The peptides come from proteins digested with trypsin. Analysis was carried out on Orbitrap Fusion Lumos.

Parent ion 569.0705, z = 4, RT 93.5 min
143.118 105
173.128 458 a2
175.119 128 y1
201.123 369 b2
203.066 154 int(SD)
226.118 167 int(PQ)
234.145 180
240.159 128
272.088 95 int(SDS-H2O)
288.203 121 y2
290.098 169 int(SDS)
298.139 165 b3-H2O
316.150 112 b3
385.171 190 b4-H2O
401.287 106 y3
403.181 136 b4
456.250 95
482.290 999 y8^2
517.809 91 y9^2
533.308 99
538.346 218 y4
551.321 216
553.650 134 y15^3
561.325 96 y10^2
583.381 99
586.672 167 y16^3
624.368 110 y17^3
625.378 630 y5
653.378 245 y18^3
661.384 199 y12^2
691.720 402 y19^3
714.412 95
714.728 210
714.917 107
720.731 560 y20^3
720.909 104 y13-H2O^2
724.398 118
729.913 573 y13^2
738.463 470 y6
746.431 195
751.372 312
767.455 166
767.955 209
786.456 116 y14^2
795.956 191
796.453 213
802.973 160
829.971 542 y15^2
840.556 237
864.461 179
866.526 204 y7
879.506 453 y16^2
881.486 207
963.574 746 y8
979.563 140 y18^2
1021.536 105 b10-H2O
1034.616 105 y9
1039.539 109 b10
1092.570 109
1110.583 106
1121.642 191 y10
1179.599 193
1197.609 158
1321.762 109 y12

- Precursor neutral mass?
  2272.253 Da. Working: subtract the proton mass 1.00728 from the m/z, then multiply by 4.

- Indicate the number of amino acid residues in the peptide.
  Residue count: 21.

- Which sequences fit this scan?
  * ISDSLVSLHSLSAPQLSHLIR, 99%

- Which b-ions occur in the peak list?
  b2, b3, b4 and b10.

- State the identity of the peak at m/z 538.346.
  That's y4 at m/z 538.346, in other words the last 4 residues (HLIR), charge 1+.